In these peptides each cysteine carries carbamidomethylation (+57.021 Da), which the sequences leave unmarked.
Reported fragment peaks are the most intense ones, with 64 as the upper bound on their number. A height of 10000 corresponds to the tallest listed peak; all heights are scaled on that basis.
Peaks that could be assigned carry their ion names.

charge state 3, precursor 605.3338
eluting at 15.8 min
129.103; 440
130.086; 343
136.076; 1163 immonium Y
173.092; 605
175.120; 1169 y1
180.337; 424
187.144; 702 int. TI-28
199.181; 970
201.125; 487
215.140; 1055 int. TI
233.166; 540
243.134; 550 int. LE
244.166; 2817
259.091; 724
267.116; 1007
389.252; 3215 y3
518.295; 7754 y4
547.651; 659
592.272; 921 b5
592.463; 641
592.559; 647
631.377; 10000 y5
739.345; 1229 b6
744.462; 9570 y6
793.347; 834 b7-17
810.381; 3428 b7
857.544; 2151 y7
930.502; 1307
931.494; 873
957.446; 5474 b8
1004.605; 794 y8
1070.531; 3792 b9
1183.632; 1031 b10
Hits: {"KGYENFAFILLETIR": 0.50, "KGYENFAFIILETIR": 0.50}
Observed mass: 1812.980 Da

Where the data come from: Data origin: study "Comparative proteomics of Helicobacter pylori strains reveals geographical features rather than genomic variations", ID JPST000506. Experimental condition: organism: Helicobacter pylori. The protease used was trypsin.